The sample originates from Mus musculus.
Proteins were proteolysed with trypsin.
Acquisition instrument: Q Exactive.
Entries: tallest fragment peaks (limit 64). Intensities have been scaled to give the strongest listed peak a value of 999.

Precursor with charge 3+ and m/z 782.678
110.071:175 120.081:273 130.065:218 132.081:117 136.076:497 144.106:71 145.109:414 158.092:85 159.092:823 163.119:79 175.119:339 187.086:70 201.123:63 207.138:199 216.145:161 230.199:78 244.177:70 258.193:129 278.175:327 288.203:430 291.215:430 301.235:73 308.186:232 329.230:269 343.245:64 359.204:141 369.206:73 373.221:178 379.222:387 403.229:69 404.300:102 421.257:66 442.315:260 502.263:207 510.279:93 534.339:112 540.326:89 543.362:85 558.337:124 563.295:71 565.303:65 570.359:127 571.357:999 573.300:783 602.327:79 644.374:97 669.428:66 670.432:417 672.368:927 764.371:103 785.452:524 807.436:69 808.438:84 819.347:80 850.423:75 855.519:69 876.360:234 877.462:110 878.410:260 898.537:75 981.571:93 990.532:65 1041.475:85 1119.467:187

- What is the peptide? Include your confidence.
  [iTRAQ4plex]-VN[Deamidated]GFSNNYWGWGGEDDDLR
Estimated probability: 0.99
Also possible: none found

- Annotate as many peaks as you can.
  120.08 is imm F | 136.08 is imm Y | 145.11 is cleaved tag | 158.09 is y1-NH3 | 159.09 is imm W | 175.12 is y1 | 244.18 is b1 | 288.20 is y2 | 359.20 is b2 | 403.23 is y3 | 563.30 is b4 | 764.37 is b6 | 819.35 is y7 | 876.36 is y8 | 878.41 is b7 | 1041.48 is b8 | 1119.47 is y10

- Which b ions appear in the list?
  b1, b2, b4, b6, b7 and b8.

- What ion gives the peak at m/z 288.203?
  Ion y2 is the peak at m/z 288.203: the last 2 residues (LR), charge 1+.

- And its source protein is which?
  Beta-1,4-galactosyltransferase 4 (B4galt4, Q9JJ04), residues 246 to 264.